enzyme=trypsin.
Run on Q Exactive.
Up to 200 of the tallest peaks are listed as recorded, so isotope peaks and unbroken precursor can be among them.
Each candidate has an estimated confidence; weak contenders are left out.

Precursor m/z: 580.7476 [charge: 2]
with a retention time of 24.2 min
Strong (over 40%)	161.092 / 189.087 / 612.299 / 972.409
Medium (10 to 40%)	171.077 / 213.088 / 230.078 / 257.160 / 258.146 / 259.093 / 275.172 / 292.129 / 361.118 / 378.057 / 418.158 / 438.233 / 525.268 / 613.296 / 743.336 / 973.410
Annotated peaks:
ion	m/z
y2 +QK	275.172
y3 +Y	438.233
y4 +S	525.268
y5 +S	612.299
y6 +M	743.336
y8 +ND	972.409
b2 +ST	189.087
b4 +ND	418.158
y2-H2O	257.160
y2-NH3	258.146
b2-H2O	171.077
a2	161.092
int(ND)	230.078
int(YQ)	292.129
int(NDM)	361.118
y8 iso1	973.410
Best candidate: STNDMSSYQK, firm, 99%
Modified residues: none | Chemical formula: C46H73N13O20S | Calculated monoisotopic mass: 1159.4816 Da | Backbone bonds with an ion: 6 of 9 | Measured neutral mass: 1159.481 Da | Order not fixed by the main ion series: S1-T2, N3-D4, Q9-K10